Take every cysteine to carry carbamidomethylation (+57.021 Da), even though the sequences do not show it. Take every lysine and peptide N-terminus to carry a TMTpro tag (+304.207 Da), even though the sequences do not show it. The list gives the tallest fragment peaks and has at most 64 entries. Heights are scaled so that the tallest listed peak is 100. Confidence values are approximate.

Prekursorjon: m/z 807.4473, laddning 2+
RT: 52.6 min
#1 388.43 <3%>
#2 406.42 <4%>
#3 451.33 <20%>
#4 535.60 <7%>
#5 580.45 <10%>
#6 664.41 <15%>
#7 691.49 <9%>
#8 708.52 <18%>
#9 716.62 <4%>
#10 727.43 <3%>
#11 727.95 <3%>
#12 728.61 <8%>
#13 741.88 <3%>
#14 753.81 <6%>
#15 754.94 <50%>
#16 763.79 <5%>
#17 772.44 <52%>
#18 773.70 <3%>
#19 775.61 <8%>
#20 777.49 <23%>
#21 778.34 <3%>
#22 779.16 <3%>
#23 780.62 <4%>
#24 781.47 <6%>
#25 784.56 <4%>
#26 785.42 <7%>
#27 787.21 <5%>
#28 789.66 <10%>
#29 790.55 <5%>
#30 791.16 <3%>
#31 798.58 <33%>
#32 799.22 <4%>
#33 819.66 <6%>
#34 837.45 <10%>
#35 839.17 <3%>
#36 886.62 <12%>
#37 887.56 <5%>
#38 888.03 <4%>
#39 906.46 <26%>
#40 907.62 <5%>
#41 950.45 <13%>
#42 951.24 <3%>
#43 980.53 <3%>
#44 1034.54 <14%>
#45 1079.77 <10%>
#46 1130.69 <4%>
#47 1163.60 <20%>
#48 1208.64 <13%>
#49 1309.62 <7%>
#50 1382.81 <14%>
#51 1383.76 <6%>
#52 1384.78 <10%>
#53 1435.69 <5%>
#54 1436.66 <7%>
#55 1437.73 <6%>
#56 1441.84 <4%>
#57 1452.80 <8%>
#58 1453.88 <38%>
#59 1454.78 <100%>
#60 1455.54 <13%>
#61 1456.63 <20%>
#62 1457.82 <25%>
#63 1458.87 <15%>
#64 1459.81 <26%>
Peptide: TEELEQEK
Probability correct: 99%
Precursor mass error: -0.3 ppm | Share of listed intensity explained: 31% | Bond coverage: 7 of 7 | Organism: Mus musculus | Measured neutral mass: 1612.880 Da | Stretches of unproven order: none
Ion assignments:
#1 388.43 <3%> <n/a>
#2 406.42 <4%> <b1>
#3 451.33 <20%> <y1>
#4 535.60 <7%> <n/a>
#5 580.45 <10%> <y2>
#6 664.41 <15%> <b3>
#7 691.49 <9%> <y3-NH3>
#8 708.52 <18%> <y3>
#9 716.62 <4%> <n/a>
#10 727.43 <3%> <n/a>
#11 727.95 <3%> <n/a>
#12 728.61 <8%> <n/a>
#13 741.88 <3%> <n/a>
#14 753.81 <6%> <n/a>
#15 754.94 <50%> <n/a>
#16 763.79 <5%> <n/a>
#17 772.44 <52%> <n/a>
#18 773.70 <3%> <n/a>
#19 775.61 <8%> <n/a>
#20 777.49 <23%> <b4>
#21 778.34 <3%> <b4 isotope>
#22 779.16 <3%> <n/a>
#23 780.62 <4%> <n/a>
#24 781.47 <6%> <n/a>
#25 784.56 <4%> <n/a>
#26 785.42 <7%> <n/a>
#27 787.21 <5%> <n/a>
#28 789.66 <10%> <n/a>
#29 790.55 <5%> <n/a>
#30 791.16 <3%> <n/a>
#31 798.58 <33%> <parent-H2O(2+)>
#32 799.22 <4%> <n/a>
#33 819.66 <6%> <n/a>
#34 837.45 <10%> <y4>
#35 839.17 <3%> <n/a>
#36 886.62 <12%> <n/a>
#37 887.56 <5%> <n/a>
#38 888.03 <4%> <n/a>
#39 906.46 <26%> <b5>
#40 907.62 <5%> <b5 isotope>
#41 950.45 <13%> <y5>
#42 951.24 <3%> <n/a>
#43 980.53 <3%> <n/a>
#44 1034.54 <14%> <b6>
#45 1079.77 <10%> <y6>
#46 1130.69 <4%> <n/a>
#47 1163.60 <20%> <b7>
#48 1208.64 <13%> <y7>
#49 1309.62 <7%> <n/a>
#50 1382.81 <14%> <n/a>
#51 1383.76 <6%> <n/a>
#52 1384.78 <10%> <n/a>
#53 1435.69 <5%> <n/a>
#54 1436.66 <7%> <n/a>
#55 1437.73 <6%> <n/a>
#56 1441.84 <4%> <n/a>
#57 1452.80 <8%> <n/a>
#58 1453.88 <38%> <n/a>
#59 1454.78 <100%> <n/a>
#60 1455.54 <13%> <n/a>
#61 1456.63 <20%> <n/a>
#62 1457.82 <25%> <n/a>
#63 1458.87 <15%> <n/a>
#64 1459.81 <26%> <n/a>

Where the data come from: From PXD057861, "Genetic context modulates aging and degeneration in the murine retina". The sample derives from Mus musculus. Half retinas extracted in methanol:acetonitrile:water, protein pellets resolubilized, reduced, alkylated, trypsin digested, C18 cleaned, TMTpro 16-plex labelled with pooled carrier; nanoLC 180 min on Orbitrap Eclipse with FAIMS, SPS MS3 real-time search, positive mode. Sample details: material: retina; mixed conditions: nine mouse strains at 4, 12 and 18 months, both sexes, plus pooled carrier channel. The peptides result from digestion with trypsin. The measurements used Orbitrap Eclipse as the mass spectrometer and CID for fragmentation. MS2 resolution: low (0.5 m/z tolerance).